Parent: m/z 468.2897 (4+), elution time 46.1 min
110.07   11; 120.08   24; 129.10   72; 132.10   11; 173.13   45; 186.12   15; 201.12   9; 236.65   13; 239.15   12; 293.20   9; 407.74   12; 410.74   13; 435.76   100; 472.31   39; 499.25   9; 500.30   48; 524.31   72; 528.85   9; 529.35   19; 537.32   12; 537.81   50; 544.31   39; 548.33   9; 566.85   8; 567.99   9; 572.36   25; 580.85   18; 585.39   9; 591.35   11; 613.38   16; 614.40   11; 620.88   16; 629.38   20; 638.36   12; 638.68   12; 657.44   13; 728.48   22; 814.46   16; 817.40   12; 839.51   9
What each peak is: 529.35 is y5+; 657.44 is y6+; 728.48 is y7+; 472.31 is y9++; 528.85 is y10++; 572.36 is y11++; 629.38 is y12++; 500.30 is b4+; 613.38 is b5+; 814.46 is b7+; 407.74 is b7++; 620.88 is y12-NH3++; 239.15 is b2-NH3+; 120.08 is b2-NH3++; 585.39 is a5+
Interpretation: VRPFLNSISKAKAARLV, 99%
Precursor mass error: -0.8 ppm; Share of listed intensity explained: 34%; Backbone bonds with an ion: 8 of 16; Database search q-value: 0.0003; Taxon: Homo sapiens; Precursor neutral mass: 1869.130 Da

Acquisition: Organisms in this study: Escherichia coli and Homo sapiens. Note that the peptides were measured with no protease digestion. The peptide ions were fragmented by HCD; the mass spectrometer was Orbitrap Exploris 480.